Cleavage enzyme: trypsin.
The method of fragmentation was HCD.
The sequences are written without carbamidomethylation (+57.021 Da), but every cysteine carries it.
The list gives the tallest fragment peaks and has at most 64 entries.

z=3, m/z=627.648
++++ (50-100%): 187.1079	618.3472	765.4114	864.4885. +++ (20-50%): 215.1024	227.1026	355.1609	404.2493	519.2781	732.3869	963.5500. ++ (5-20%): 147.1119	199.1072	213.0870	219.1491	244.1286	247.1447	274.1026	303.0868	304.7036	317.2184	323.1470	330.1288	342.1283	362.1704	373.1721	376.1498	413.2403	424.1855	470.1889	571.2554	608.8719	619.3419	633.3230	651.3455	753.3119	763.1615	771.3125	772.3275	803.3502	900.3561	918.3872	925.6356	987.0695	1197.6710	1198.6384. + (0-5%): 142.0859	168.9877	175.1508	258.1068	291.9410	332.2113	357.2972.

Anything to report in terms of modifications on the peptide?
No, none.

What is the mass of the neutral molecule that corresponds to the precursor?
1879.922 Da. Working: subtract the proton mass 1.00728 from the m/z, then multiply by 3.

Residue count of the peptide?
It contains 17 residues.

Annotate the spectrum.
147.1119 -> y1 +K, 317.2184 -> y3 +AV, 404.2493 -> y4 +S, 519.2781 -> y5 +D, 618.3472 -> y6 +V, 765.4114 -> y7 +F, 864.4885 -> y8 +V, 963.5500 -> y9 +V, 215.1024 -> b2 +DV, 330.1288 -> b3 +D, 771.3125 -> b7, 918.3872 -> b8 +F, 753.3119 -> b7-H2O, 187.1079 -> a2, 199.1072 -> int PE-CO, 213.0870 -> int DP, 219.1491 -> int FV-CO, 227.1026 -> int PE, 247.1447 -> int FV, 258.1068 -> int EQ, 274.1026 -> int DSA, 342.1283 -> int DPE, 355.1609 -> int PEQ, 362.1704 -> int FVD, 373.1721 -> int VDSA, 470.1889 -> int DPEQ

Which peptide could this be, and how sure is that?
DVDPEQSFVVFVDSAVK [high, 99%]

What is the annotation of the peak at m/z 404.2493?
At m/z 404.2493 the ion is y4, which denotes the last 4 residues (SAVK), charge 1+.

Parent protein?
Putative lipoprotein (Bd0296, Q6MR05, Bdellovibrio bacteriovorus), residues 118 to 134.